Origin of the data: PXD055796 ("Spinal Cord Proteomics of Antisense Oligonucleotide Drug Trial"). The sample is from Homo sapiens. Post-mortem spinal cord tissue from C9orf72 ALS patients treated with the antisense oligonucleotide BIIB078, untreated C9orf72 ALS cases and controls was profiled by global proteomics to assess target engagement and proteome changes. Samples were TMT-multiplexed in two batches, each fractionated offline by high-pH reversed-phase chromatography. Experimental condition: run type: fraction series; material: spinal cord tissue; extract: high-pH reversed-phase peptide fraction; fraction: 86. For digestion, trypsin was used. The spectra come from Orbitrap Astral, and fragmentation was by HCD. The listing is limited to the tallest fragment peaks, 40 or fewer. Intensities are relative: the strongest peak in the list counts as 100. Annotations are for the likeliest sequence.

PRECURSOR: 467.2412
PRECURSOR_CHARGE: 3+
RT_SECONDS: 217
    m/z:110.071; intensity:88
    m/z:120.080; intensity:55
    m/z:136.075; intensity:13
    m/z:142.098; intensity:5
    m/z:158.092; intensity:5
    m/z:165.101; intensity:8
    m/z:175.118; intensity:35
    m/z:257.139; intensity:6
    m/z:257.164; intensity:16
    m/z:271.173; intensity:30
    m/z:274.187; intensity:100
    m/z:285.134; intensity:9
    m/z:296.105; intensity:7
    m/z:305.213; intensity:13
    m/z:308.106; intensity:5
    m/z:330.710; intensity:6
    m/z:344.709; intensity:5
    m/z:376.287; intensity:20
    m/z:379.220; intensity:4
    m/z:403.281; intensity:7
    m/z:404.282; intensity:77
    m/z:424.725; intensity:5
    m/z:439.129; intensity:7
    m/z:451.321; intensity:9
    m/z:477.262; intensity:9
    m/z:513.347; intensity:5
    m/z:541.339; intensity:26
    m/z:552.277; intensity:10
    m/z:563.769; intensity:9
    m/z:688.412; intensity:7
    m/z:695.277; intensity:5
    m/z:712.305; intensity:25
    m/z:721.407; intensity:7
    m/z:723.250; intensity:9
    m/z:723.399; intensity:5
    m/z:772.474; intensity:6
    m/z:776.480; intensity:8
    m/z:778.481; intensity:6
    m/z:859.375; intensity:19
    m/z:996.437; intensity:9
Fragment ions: 175.118 y1, 274.187 y2, 552.277 y4, 712.305 y5, 859.375 y6, 996.437 y7, 404.282 b1, 541.339 b2, 271.173 b2 2+, 688.412 b3, 344.709 b3 2+, 424.725 b4 2+, 563.769 b6 2+, 158.092 y1-NH3, 257.164 y2-NH3, 695.277 y5-NH3, 376.287 a1, 513.347 a2, 257.139 internal-HF-CO, 285.134 internal-HF, 308.106 internal-FC[+57.0215], 439.129 internal-C[+57.0215]YD, 110.071 immonium H, 120.080 immonium F, 136.075 immonium Y, 305.213 tag ion
Suggested sequence: [+304.2071]-VHFC[+57.0215]YDVR 99%
PTMs: a TMTpro tag on the N-terminus and carbamidomethylation on C4 | Mass error: -1.5 ppm | Matched intensity: 86% | Protein: Osmosensitive cation channel TMEM63C (TMEM63C, Q9P1W3)